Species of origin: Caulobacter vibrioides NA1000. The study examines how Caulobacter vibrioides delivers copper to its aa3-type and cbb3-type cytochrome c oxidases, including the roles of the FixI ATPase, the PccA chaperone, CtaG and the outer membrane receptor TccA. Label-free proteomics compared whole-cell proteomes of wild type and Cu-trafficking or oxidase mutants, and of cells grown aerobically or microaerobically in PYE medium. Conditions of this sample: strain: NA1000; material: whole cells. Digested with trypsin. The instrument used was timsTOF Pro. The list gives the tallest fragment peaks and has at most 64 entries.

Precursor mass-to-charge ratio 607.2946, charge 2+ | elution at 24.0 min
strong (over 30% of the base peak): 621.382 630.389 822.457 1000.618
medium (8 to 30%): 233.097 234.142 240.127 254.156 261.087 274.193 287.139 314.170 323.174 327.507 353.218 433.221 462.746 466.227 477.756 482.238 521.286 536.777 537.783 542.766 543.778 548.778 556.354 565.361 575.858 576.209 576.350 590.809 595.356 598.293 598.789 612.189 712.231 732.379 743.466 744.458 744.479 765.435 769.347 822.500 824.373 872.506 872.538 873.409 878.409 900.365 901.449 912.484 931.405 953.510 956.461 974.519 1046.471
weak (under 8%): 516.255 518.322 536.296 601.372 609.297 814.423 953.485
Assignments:
- a2, 233.097
- b2, 261.087
- y2, 274.193
- y10++, 542.766
- parent-H2O++, 598.293
- parent-NH3++, 598.789
- y5, 621.382
- y7, 765.435
- y8, 822.457
- y9, 953.510
Peptide call: EMMGGSPHLVR
Probability correct: 99%
Chemical formula: C50H84N16O15S2
Calculated mass: 1212.5743 Da
Precursor mass error: +0.2 ppm
Share of listed intensity explained: 25%
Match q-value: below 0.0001
Source protein: Cytochrome P450 (CCNA_02579, A0A0H3CA52)
Position in protein: 86-96
Precursor neutral mass: 1212.575 Da
Residues the ladder does not order: G5-S6, P7-L9, V10-R11